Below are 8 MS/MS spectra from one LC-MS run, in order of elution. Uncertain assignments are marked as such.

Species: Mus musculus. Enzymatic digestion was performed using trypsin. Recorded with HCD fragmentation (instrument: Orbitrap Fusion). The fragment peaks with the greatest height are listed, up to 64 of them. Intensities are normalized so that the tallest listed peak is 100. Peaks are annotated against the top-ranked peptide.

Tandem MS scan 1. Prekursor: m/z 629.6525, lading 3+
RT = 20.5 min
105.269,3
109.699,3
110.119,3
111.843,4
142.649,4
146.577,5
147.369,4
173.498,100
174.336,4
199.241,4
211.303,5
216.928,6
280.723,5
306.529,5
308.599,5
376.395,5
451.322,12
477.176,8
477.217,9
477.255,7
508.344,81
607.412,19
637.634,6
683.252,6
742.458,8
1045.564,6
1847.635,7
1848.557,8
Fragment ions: -
Interpretation: unassigned

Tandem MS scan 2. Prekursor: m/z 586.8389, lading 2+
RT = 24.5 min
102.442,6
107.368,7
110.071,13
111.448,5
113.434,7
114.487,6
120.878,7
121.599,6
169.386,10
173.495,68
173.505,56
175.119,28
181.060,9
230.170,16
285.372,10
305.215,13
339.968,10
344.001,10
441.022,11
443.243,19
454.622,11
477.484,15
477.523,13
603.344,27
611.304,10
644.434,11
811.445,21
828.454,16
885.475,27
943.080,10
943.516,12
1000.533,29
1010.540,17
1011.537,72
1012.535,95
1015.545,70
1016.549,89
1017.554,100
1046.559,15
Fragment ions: 175.119 y1, 305.215 tag ion, 603.344 b4, 811.445 y8, 828.454 b6, 885.475 b7
Interpretation: (+304.21)-GPSGPQGIR
Confidence in the match: probable

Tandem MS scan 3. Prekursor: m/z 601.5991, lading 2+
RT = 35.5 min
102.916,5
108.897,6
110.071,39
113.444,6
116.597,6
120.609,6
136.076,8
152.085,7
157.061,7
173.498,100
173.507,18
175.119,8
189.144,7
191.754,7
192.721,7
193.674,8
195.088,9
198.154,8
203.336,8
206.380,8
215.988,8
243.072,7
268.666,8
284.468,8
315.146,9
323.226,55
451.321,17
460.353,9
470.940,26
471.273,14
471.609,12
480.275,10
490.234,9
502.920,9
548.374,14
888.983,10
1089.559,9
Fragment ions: -
Interpretation: not identified

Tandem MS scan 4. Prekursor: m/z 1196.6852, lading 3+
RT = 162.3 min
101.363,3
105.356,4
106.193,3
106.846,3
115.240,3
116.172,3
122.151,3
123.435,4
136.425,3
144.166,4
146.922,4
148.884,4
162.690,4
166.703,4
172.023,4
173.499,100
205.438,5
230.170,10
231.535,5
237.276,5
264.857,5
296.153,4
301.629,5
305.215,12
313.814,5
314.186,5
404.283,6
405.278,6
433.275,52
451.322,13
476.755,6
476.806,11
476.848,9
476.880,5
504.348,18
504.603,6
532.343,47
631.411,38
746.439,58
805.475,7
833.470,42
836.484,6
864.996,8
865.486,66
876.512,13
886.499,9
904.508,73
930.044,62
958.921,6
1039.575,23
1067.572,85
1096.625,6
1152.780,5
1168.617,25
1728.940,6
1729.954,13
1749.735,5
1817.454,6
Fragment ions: -
Interpretation: unidentified

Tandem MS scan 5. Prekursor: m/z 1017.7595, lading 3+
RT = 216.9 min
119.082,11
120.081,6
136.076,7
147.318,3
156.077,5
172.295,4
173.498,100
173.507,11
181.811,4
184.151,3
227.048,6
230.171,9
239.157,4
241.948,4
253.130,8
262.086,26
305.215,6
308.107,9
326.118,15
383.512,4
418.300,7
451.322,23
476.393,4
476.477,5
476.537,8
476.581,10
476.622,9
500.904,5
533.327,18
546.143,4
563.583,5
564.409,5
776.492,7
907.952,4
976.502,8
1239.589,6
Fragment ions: -
Interpretation: no reliable match

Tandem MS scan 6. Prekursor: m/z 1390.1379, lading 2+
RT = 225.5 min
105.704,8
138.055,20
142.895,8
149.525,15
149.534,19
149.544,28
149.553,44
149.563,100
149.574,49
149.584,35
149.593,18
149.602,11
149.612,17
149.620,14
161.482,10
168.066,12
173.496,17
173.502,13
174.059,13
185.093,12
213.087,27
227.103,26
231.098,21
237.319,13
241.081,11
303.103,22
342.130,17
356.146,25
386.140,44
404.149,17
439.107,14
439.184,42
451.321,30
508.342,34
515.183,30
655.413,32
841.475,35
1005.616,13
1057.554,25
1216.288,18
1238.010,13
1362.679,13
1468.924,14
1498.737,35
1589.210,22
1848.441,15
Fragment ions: 174.059 b1, 303.103 b2, 451.321 y1
Interpretation: (+42.01)-MEVLQC(+57.02)DGC(+57.02)DFRAPSYEDLK(+304.21)
Confidence in the match: possible

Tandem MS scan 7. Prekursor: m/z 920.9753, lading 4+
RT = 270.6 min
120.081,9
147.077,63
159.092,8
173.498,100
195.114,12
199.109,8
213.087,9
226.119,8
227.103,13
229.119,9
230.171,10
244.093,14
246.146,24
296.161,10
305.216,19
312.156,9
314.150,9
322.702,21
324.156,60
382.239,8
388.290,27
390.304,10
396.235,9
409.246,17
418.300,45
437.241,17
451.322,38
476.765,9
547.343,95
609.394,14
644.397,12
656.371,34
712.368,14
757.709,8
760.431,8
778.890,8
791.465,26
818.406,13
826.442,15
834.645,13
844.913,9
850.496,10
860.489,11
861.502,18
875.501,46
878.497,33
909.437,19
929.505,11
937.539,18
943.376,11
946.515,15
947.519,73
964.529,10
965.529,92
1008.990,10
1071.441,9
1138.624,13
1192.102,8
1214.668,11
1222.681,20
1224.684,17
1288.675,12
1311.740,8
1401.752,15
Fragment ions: -
Interpretation: no peptide assigned

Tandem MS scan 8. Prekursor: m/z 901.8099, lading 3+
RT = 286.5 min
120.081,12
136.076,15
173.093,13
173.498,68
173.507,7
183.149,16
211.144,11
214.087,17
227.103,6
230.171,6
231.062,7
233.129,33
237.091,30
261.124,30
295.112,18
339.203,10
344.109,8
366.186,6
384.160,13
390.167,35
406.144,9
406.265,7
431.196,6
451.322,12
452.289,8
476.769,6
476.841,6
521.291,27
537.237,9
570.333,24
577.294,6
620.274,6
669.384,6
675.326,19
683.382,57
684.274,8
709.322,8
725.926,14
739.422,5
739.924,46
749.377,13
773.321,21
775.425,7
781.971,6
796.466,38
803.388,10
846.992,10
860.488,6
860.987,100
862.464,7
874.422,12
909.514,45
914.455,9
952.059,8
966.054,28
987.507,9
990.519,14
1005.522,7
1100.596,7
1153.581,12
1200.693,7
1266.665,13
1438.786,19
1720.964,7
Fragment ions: -
Interpretation: no peptide assigned
Some peaks fit a peptide that may have been co-isolated: (+304.21)-NADGSIQYLPIQLLAQPTAAC(+57.02)R/3 at m/z 902.15, with 675.326 y6, 749.377 b5, 803.388 y7, 862.464 b6, 874.422 y8, 987.507 y9, 990.519 b7, 1153.581 b8, 1266.665 b9, 1438.786 y13